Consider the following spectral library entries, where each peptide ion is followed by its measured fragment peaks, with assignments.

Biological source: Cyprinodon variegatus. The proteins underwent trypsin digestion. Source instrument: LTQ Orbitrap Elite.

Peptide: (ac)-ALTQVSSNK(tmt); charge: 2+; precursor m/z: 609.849
101.071 9 imm(Q)
110.071 4
114.055 3 b1
119.081 11
136.076 4
147.076 2
152.107 2
173.150 3
182.129 3
183.113 10
187.144 7 internal LT-CO
195.077 5
197.128 20 internal LT-H2O
214.155 2
215.139 6 internal LT
227.139 47 b2
230.114 38 internal TQ
230.170 63 tag ion
244.129 3
246.127 25
251.248 58
255.109 3
255.248 71
255.261 47
257.255 20
257.268 21
259.262 9
259.275 11
274.122 8
282.181 4
284.161 4
285.010 4
299.062 2
300.191 3 a3
310.176 47 b3-H2O
313.244 3
325.187 7
327.203 8
328.187 19 b3
330.271 7
376.276 29 y1
390.719 4
399.271 10
403.230 4
404.717 5
423.199 8
429.089 4
438.235 5 b4-H2O
440.236 4
445.757 3
447.313 3
473.292 3 y2-NH3
477.182 3
490.318 28 y2
577.351 31 y3
619.361 7
646.372 5 y4-H2O
647.358 3 y4-NH3
664.382 100 y4
671.364 3
763.451 37 y5
874.483 7 y6-NH3
891.510 7 y6
992.553 4 y7
Probability: 0.99

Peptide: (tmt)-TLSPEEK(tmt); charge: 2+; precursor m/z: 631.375
173.150 7
175.157 1
186.153 6
188.160 4
199.108 2
227.103 2
229.167 2
230.170 65 tag ion
251.248 73
253.242 79
255.248 100
255.261 41
257.255 55
257.268 41
259.262 29
259.275 31
273.212 3
287.192 7
303.223 14 a1
313.207 2
316.218 4
330.271 1
331.218 27 b1
344.213 21
345.198 2
350.201 1
351.312 4
356.145 2 internal PEE
376.275 14 y1
400.276 1
415.286 11
416.307 8 a2
426.291 2 b2-H2O
429.088 3
443.281 12
443.318 1
444.302 14 b2
487.307 1 y2-H2O
503.338 5 a3
505.319 9 y2
513.324 3 b3-H2O
531.334 18 b3
556.365 4
574.285 2
576.298 5
609.362 2
614.370 3
616.350 1 y3-H2O
634.359 2 y3
647.419 2
663.329 2
729.437 3 a5
731.413 35 y4
757.427 4 b5
818.446 15 y5
886.469 3 b6
904.475 2
931.532 9 y6
1032.577 5
1086.592 1
1088.603 2
1103.613 4
1104.616 15
1106.620 23
Probability: 0.99

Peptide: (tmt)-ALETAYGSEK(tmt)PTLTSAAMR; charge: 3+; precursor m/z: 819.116
136.076 10 imm(Y)
158.093 5 y1-NH3
173.150 5
175.119 24 y1
188.160 4
230.170 83 tag ion
243.135 4
248.181 10
251.248 92
255.249 100
255.261 92
257.255 38
257.268 41
261.269 27
273.212 16 a1
301.208 27 b1
359.710 8
376.276 9
386.296 9 a2
414.292 11 b2
429.089 18
473.328 31
515.339 5 a3
536.766 13
543.334 22 b3
595.310 5
616.388 4 a4
631.361 5 internal GSEK(tmt)
636.309 7 y6
644.380 19 b4
687.418 4 a5
692.339 6
715.420 24 b5
718.417 4
740.924 10
749.395 8 y7
756.861 6
854.473 4
870.962 4 y14²⁺
878.477 4 b6
906.477 4 y15²⁺
935.496 6 b7
947.497 45 y9
987.508 7
1015.506 8
1022.533 5 b8
1149.608 5
1157.612 16
1168.605 4
1304.770 14 y10
1314.647 12
1401.681 14
1421.724 10
1484.791 4
1508.837 14 b10
1530.725 23
1577.847 8 y13
1724.873 5
1740.904 4 y14
1741.891 8
1850.856 4
2299.199 31
2301.177 25
2454.315 36
Probability: 0.99

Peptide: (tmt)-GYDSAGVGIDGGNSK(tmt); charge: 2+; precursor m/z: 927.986
136.076 2 imm(Y)
173.150 3
186.154 2
188.160 4
230.170 55 tag ion
251.248 58
253.242 60
255.249 100
255.261 59
257.255 39
257.268 40
259.198 3 a1
261.268 33
287.192 12 b1
313.244 2
351.312 2
376.275 7 y1
422.260 11 a2
429.088 6
450.256 6 b2
463.308 8 y2
474.080 2
493.298 6
536.279 2
565.282 39 b3
577.351 2 y3
609.812 2
624.318 3 a4
634.370 2 y4
652.313 16 b4
674.363 3 y5-NH3
691.393 25 y5
695.354 9 a5
723.348 8 b5
752.377 2 a6
780.372 24 b6
806.422 10 y6
816.391 2
819.412 2
851.444 10 a7
870.038 2
879.442 12 b7
919.497 4 y7
920.382 1
924.380 2
936.463 14 b8
976.530 6 y8
977.516 3
1022.551 2
1049.540 2 b9
1119.641 3
1132.608 5 y10
1164.565 8 b10
1203.655 2 y11
1242.526 2
1290.676 3 y12
1306.365 2
1371.648 2
1406.732 2
1460.775 2
1488.833 2
1569.734 2
1700.833 4
1854.957 7 prec
Probability: 0.99